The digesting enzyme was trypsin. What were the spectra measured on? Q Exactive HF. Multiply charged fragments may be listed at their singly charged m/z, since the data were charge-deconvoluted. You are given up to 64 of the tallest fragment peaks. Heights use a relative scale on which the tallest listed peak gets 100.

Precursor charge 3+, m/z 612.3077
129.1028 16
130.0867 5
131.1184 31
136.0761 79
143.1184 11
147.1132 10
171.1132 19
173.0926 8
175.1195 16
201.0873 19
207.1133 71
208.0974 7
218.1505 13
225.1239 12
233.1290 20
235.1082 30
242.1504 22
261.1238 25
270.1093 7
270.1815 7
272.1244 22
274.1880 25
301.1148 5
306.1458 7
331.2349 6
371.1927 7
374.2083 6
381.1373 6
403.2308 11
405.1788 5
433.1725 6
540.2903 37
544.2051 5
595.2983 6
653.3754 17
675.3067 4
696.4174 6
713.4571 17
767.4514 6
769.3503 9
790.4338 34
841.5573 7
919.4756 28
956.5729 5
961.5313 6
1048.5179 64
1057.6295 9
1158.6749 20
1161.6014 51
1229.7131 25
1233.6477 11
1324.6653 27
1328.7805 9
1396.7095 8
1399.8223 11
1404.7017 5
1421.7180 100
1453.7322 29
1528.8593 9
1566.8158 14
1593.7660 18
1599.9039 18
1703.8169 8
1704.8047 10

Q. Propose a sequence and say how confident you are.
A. LQGDPYIEEHIHEVR 99%

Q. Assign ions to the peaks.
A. 175.1195 y1+ +R, 274.1880 y2+ +V, 403.2308 y3+ +E, 540.2903 y4+ +H, 653.3754 y5+ +I, 790.4338 y6+ +H, 919.4756 y7+ +E, 1048.5179 y8+ +E, 1161.6014 y9+ +I, 1324.6653 y10+ +Y, 1421.7180 y11+ +P, 1593.7660 y13+ +GD, 242.1504 b2+ +LQ, 1404.7017 y11-NH3+, 1703.8169 y14-H2O+, 1704.8047 y14-NH3+, 225.1239 b2-NH3+, 233.1290 int PY-CO, 261.1238 int PY, 270.1093 int GDP, 301.1148 int QGD, 374.2083 int PYI, 433.1725 int GDPY, 769.3503 int PYIEEH, 136.0761 immonium Y

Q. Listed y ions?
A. y1, y2, y3, y4, y5, y6, y7, y8, y9, y10, y11 and y13.

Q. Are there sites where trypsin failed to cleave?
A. Missed sites: 0.

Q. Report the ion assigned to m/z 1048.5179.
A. The peak at m/z 1048.5179 is y8+: the last 8 residues (EEHIHEVR), charge 1+.

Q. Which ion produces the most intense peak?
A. The ion y11+ accounts for m/z 1421.7180: the last 11 residues (PYIEEHIHEVR), charge 1+.